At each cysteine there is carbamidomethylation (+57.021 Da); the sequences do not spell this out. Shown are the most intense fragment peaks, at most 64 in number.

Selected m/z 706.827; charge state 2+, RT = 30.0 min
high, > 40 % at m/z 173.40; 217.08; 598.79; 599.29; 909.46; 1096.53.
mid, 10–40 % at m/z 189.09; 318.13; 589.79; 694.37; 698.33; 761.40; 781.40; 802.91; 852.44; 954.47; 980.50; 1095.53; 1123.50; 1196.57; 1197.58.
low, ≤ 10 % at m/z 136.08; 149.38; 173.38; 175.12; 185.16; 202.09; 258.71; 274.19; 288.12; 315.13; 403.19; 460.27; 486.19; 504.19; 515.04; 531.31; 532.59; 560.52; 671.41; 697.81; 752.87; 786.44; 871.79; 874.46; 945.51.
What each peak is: imm. Y 136.08, y1+ 175.12, a2+ 189.09, b2+ 217.08, y2+ 274.19, internal TN(deam)A 288.12, internal N(deam)AGA 315.13, b3+ 318.13, y3+ 460.27, b5-H2O+ 486.19, b5+ 504.19, y4+ 531.31, y11-H2O++ 589.79, y11++ 598.79, y11++ iso1 599.29, y5+ 694.37, y6+ 781.40, y7+ 852.44, y8+ 909.46, y9+ 980.50, y10+ 1095.53, y11+ 1196.57, y11+ iso1 1197.58
Proposed peptides:
1. SETN(deam)AGASYAWVR [99%]
Modifications: deamidation on N4
Explained intensity: 60%
Backbone bonds with an ion: 11 of 12
Organism: Ferrimicrobium acidiphilum
Observed mass: 1411.639 Da

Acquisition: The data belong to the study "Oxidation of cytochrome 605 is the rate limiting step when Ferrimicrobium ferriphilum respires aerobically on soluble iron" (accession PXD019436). The specimen is from Ferrimicrobium acidiphilum DSM 19497. Conditions of this sample: run type: fraction series; strain: DSM 19497; material: cells; fraction: basic reverse phase fraction 06. enzyme=trypsin. MS/MS on Orbitrap Fusion, fragmentation by HCD.